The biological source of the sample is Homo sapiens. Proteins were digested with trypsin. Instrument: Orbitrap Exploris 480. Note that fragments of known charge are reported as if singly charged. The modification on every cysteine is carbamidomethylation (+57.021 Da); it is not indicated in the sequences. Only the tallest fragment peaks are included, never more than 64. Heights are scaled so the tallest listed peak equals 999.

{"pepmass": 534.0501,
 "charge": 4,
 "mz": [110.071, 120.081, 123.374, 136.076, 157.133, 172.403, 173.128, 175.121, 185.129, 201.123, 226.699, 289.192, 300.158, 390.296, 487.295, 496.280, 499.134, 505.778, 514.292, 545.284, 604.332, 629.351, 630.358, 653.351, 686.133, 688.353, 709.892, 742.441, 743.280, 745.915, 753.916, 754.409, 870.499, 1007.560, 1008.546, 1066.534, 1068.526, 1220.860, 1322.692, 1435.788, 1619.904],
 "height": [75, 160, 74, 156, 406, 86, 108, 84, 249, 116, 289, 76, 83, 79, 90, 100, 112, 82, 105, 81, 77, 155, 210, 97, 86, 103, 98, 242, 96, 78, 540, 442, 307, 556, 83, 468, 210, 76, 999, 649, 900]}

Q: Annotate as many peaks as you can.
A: 110.07 is Imm-H, 120.08 is Imm-F, 157.13 is a2, 173.13 is int TV-CO, 175.12 is y1, 185.13 is b2, 201.12 is int TV, 300.16 is int AID, 496.28 is b5-H2O, 514.29 is b5, 604.33 is y10²⁺, 629.35 is y5, 653.35 is y11-NH3²⁺, 709.89 is y12-NH3²⁺, 742.44 is y6, 753.92 is y13²⁺, 870.50 is y7, 1007.56 is y8, 1322.69 is y11, 1435.79 is y12, 1619.90 is y14

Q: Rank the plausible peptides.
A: IAETVLAIDSIHQLGFIHR, probability 0.99